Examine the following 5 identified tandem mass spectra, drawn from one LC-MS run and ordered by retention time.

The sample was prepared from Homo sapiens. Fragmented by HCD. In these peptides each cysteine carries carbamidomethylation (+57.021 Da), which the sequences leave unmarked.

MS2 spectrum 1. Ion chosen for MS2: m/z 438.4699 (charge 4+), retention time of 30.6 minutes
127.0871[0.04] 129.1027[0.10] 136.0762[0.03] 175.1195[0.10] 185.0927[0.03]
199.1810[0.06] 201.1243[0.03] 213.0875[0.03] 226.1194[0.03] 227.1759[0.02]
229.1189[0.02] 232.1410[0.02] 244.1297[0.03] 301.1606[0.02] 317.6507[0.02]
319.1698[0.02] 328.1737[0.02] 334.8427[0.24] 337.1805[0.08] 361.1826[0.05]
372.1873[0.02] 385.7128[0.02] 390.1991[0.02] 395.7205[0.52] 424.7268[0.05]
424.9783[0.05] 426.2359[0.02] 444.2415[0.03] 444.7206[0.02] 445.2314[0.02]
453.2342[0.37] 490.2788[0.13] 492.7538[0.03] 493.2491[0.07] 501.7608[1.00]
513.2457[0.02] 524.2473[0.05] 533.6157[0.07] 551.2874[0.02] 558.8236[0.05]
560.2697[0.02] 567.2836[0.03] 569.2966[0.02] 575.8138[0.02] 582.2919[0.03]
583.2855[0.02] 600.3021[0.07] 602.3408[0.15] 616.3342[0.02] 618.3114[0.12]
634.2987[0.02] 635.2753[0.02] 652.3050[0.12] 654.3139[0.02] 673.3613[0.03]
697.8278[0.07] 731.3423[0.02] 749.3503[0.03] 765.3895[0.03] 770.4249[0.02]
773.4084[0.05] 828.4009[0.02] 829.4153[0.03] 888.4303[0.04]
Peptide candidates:
1) SLRSSSMPDSGRPAFR (90%)
Molecular formula: C72H119N25O24S
Bond coverage: 9 of 15
Protein: Cyclin-dependent kinase 16 (CDK16, Q00536)
Marked peaks: y9^2+ at 501.7608, y7^2+ at 395.7205, y8^2+ at 453.2342, y9^3+ at 334.8427, y4 at 490.2788, y1 at 175.1195, y13^2+ at 697.8278, y9-NH3^2+ at 493.2491, y7-NH3 at 773.4084, y8-NH3 at 888.4303, int. PD at 213.0875, int. PD-CO at 185.0927, y9-H2O^2+ at 492.7538, b2 at 201.1243, y10^2+ at 567.2836, y12^2+ at 654.3139, y8-NH3^2+ at 444.7206, b8-H2O at 828.4009, int. PDSGR at 513.2457, int. SGR at 301.1606

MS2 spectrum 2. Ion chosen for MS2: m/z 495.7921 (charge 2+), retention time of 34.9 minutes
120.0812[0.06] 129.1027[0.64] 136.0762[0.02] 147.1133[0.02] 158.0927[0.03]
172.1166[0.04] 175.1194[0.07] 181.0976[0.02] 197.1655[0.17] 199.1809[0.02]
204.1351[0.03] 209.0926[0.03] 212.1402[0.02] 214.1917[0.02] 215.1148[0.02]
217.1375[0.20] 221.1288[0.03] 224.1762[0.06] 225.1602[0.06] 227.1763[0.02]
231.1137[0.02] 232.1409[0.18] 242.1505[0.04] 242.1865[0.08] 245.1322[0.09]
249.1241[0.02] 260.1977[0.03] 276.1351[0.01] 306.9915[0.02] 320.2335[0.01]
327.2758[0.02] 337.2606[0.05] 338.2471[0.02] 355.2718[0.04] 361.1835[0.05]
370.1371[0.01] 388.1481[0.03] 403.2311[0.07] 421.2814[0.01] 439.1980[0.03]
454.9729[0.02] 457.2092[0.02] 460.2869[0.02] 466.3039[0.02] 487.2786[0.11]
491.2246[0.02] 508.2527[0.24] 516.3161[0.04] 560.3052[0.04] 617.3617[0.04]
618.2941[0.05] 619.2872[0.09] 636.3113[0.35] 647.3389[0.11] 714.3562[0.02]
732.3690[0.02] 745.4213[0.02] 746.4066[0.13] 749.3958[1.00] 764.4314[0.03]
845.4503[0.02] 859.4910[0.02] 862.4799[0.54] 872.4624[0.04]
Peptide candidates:
1) KLLQFEGR (99%)
Molecular formula: C45H75N13O12
Bond coverage: 7 of 7
Protein: Cyclin-dependent kinase 16 (CDK16, Q00536)
Marked peaks: y6 at 749.3958, y7 at 862.4799, y5 at 636.3113, y4 at 508.2527, y2 at 232.1409, parent-NH3^2+ at 487.2786, y5-NH3 at 619.2872, b2 at 242.1865, y1 at 175.1194, b2-H2O at 224.1762, b2-NH3 at 225.1602, Imm-F at 120.0812, b3-H2O at 337.2606, y3 at 361.1835, b3 at 355.2718, int. LQ at 242.1505, y1-NH3 at 158.0927, a2 at 214.1917, a3 at 327.2758, y4-NH3 at 491.2246, int. LL-CO at 199.1809, y2-NH3 at 215.1148, int. LL at 227.1763, y7-NH3 at 845.4503, b3-NH3 at 338.2471, b4-NH3 at 466.3039, y6-NH3 at 732.3690, int. QF at 276.1351

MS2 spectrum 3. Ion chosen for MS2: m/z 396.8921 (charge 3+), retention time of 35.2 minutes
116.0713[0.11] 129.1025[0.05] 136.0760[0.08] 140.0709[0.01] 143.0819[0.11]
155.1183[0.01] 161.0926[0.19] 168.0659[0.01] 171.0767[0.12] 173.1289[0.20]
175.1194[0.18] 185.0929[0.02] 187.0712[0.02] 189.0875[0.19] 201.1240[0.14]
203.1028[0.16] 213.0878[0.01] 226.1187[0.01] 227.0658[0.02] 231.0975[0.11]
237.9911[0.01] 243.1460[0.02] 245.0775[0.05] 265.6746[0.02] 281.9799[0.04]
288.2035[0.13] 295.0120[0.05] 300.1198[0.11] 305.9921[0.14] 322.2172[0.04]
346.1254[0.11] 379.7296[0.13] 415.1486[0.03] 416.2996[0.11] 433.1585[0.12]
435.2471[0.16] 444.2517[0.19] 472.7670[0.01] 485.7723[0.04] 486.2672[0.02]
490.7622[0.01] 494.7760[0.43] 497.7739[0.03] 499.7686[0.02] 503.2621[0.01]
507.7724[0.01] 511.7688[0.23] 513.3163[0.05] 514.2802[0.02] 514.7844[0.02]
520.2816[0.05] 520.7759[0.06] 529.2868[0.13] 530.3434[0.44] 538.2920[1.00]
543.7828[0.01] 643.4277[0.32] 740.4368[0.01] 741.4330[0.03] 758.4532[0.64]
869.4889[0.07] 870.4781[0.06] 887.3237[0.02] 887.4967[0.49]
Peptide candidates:
1) ISTEDINKRL (99%)
Molecular formula: C50H89N15O18
Bond coverage: 9 of 9
Protein: Cyclin-dependent kinase 16 (CDK16, Q00536)
Marked peaks: y9^2+ at 538.2920, y6 at 758.4532, y7 at 887.4967, y4 at 530.3434, y8^2+ at 494.7760, y5 at 643.4277, a2 at 173.1289, int. ST-CO at 161.0926, y7^2+ at 444.2517, int. ST at 189.0875, y7-H2O^2+ at 435.2471, int. TE-CO at 203.1028, b2 at 201.1240, y6^2+ at 379.7296, y2 at 288.2035, b9^2+ at 529.2868, int. ST-H2O at 171.0767, int. STED at 433.1585, int. TED at 346.1254, int. TE at 231.0975, y3 at 416.2996, y7-H2O at 869.4889, b9-NH3^2+ at 520.7759, y7-NH3 at 870.4781, int. ED at 245.0775, b9-H2O^2+ at 520.2816, y4-NH3 at 513.3163, y5^2+ at 322.2172, y8-H2O^2+ at 485.7723, y6-NH3 at 741.4330, y8-NH3^2+ at 486.2672, int. NK at 243.1460, int. ED-H2O at 227.0658, y4^2+ at 265.6746, int. TE-H2O at 213.0878, y6-H2O at 740.4368

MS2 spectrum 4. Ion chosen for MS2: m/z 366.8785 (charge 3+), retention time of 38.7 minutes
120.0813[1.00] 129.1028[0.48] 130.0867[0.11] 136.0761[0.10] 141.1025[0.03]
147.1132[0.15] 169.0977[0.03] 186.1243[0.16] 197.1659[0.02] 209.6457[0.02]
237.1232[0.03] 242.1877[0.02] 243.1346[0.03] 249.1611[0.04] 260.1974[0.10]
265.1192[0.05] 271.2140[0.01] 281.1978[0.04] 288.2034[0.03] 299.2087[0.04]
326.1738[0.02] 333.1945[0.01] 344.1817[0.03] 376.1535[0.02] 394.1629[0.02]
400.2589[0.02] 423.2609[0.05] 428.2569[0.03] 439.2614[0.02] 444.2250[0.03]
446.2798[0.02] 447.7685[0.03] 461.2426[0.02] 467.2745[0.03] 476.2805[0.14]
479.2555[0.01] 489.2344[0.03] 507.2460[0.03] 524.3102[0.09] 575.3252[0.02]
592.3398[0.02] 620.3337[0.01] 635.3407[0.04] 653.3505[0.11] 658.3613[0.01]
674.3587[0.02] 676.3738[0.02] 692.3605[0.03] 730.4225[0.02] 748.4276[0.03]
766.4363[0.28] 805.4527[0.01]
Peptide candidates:
1) FGKLETYIK (99%)
Molecular formula: C53H83N11O14
Bond coverage: 8 of 8
Protein: Cyclin-dependent kinase 16 (CDK16, Q00536)
Marked peaks: Imm-F at 120.0813, y1-H2O at 129.1028, y6 at 766.4363, int. GK at 186.1243, y1 at 147.1132, y8^2+ at 476.2805, y5 at 653.3505, y1-NH3 at 130.0867, y2 at 260.1974, Imm-Y at 136.0761, y4 at 524.3102, y3 at 423.2609, int. TY at 265.1192, y5-H2O at 635.3407, int. GKL at 299.2087, y6-H2O at 748.4276, int. TY-CO at 237.1232, y7^2+ at 447.7685, int. LETY at 507.2460, y8-H2O^2+ at 467.2745, int. LET at 344.1817, int. LE at 243.1346, int. ETY at 394.1629, y7-NH3^2+ at 439.2614, int. ETY-H2O at 376.1535, b4 at 446.2798, b6 at 676.3738, y2-H2O at 242.1877, b5 at 575.3252, int. LET-H2O at 326.1738, b3 at 333.1945, b6-H2O at 658.3613

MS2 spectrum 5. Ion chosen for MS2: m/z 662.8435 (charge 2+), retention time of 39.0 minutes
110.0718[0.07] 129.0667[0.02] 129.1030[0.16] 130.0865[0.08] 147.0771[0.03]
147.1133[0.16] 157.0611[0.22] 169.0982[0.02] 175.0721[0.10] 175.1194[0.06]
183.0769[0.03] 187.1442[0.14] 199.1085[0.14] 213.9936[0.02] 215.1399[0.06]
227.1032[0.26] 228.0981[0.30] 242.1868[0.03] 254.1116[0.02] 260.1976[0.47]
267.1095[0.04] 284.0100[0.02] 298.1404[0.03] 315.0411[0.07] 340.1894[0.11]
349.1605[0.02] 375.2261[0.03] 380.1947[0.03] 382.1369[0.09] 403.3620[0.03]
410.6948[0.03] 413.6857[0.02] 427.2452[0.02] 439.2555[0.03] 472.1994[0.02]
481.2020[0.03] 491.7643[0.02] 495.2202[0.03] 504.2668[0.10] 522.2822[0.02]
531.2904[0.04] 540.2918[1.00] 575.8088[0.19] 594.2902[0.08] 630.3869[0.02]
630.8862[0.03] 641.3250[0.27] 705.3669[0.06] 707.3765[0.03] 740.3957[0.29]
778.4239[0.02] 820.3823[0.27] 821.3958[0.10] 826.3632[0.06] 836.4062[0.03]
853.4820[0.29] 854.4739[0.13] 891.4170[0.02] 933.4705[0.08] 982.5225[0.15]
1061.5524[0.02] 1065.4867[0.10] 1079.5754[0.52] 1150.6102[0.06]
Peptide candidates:
1) SSAPEIVHEDLK (99%)
Molecular formula: C57H93N15O21
Bond coverage: 10 of 11
Protein: Cyclin-dependent kinase 16 (CDK16, Q00536)
Marked peaks: y9^2+ at 540.2918, y9 at 1079.5754, y2 at 260.1976, b3-H2O at 228.0981, y6 at 740.3957, y7 at 853.4820, y5 at 641.3250, int. PE at 227.1032, b2-H2O at 157.0611, y10^2+ at 575.8088, y1-H2O at 129.1030, y1 at 147.1133, y8 at 982.5225, int. PE-CO at 199.1085, int. PEI at 340.1894, b10 at 1065.4867, y4 at 504.2668, b2 at 175.0721, int. HED at 382.1369, y1-NH3 at 130.0865, Imm-H at 110.0718, y10 at 1150.6102, int. HE at 267.1095, y9-H2O^2+ at 531.2904, int. HEDL at 495.2202, int. PEIV at 439.2555, y2-H2O at 242.1868, int. APE at 298.1404, int. VHED at 481.2020, a2 at 147.0771, y3 at 375.2261, y8^2+ at 491.7643, y7^2+ at 427.2452, int. AP at 169.0982, b5 at 472.1994